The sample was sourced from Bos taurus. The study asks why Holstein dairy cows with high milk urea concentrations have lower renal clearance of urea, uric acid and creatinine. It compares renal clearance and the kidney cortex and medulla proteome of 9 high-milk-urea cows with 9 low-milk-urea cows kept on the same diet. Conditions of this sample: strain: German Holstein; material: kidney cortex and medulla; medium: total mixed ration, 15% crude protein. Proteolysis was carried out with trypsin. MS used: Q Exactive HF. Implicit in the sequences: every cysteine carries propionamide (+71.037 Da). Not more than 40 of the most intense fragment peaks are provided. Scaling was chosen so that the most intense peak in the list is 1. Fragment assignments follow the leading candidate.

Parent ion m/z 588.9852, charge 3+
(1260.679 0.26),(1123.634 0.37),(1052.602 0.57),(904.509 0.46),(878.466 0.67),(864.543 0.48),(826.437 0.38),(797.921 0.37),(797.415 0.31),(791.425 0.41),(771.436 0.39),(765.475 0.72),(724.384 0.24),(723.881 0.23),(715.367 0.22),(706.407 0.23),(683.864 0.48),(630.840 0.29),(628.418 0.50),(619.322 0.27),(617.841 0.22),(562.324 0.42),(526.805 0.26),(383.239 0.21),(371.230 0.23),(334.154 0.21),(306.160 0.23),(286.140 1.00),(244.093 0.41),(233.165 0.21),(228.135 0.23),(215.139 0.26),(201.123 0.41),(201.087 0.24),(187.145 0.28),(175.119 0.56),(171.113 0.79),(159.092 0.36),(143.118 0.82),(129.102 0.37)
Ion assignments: y1 = 175.12 | y5 = 628.42 | y6 = 765.48 | y6++ = 383.24 | y7 = 864.54 | y9 = 1052.60 | y9++ = 526.81 | y10 = 1123.63 | y10++ = 562.32 | y12++ = 683.86 | y14++ = 797.92 | y15++ = 826.44 | b2 = 171.11 | b3 = 286.14 | y11-H2O++ = 617.84 | a2 = 143.12 | internal EA = 201.09 | internal LN = 228.14 | internal NE = 244.09
Candidates:
  LGDLNEAGMVHNLLIR - very strong, 99%
Formula: C76H129N23O23S
Calculated mass: 1763.9352 Da
Explained intensity: 58%
Cleavages seen: 10 of 15
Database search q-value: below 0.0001
Protein match: Unconventional myosin-VIIb (MYO7B, A0AAA9T0J5)
Residues: 73-88
Taxon: Bos taurus
Observed mass: 1763.934 Da